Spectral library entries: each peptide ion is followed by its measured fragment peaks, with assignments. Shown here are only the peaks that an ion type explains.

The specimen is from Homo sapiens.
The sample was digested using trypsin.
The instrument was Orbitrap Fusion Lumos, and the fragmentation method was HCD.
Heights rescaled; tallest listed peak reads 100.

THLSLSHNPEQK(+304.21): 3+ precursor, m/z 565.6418
```
Mz=211.118, rel_int=10, label=a2
Mz=225.098, rel_int=8, label=int. SH
Mz=227.102, rel_int=15, label=int. PE
Mz=239.113, rel_int=100, label=b2
Mz=252.109, rel_int=12, label=int. HN
Mz=305.213, rel_int=11, label=cleaved tag
Mz=352.197, rel_int=37, label=b3
Mz=388.704, rel_int=9, label=b7++
Mz=403.240, rel_int=17, label=y4++
Mz=421.218, rel_int=10, label=b4-H2O
Mz=445.727, rel_int=14, label=b8++
Mz=451.319, rel_int=46, label=y1
Mz=562.351, rel_int=18, label=y2-NH3
Mz=579.378, rel_int=48, label=y2
Mz=621.333, rel_int=10, label=b6-H2O
Mz=639.343, rel_int=11, label=b6
Mz=708.422, rel_int=21, label=y3
Mz=728.907, rel_int=20, label=y10++
Mz=805.472, rel_int=97, label=y4
Mz=890.446, rel_int=14, label=b8
```
Match probability: 99%